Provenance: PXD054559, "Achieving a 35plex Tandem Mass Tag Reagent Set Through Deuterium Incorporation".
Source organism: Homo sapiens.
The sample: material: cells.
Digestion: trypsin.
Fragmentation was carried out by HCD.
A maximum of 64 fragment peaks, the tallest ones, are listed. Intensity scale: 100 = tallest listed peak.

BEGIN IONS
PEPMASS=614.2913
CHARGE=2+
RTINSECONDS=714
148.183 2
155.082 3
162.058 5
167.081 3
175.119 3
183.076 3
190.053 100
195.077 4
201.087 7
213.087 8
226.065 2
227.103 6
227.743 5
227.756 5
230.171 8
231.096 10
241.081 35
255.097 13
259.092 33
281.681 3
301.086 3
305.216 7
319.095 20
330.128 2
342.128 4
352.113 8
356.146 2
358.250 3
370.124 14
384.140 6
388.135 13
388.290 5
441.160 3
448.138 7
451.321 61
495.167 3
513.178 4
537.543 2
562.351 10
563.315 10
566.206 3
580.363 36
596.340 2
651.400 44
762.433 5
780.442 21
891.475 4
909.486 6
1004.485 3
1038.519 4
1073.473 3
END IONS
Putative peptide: [Acetyl]-M[Oxidation]EEEAEK[TMTpro]
How sure: weak, 55%
Competing matches: [Acetyl]-M[Oxidation]EEEEAK[TMTpro], very weak, 15%
Observed mass: 1226.568 Da
Labelled peaks, assuming the first: {"451.32": "y1+ +K[TMTpro]", "580.36": "y2+ +E", "651.40": "y3+ +A", "780.44": "y4+ +E", "909.49": "y5+ +E", "1038.52": "y6+ +E", "190.05": "b1+ +[Acetyl]-M[Oxidation]", "319.10": "b2+ +E", "448.14": "b3+ +E", "562.35": "y2-H2O+", "762.43": "y4-H2O+", "891.48": "y5-H2O+", "255.10": "b2-CH4SO+", "301.09": "b2-H2O+", "384.14": "b3-CH4SO+", "162.06": "a1+", "183.08": "int EA-H2O", "201.09": "int EA", "231.10": "int EE-CO", "241.08": "int EE-H2O", "259.09": "int EE", "330.13": "int EEA", "370.12": "int EEE-H2O", "388.14": "int EEE", "305.22": "intact tag"}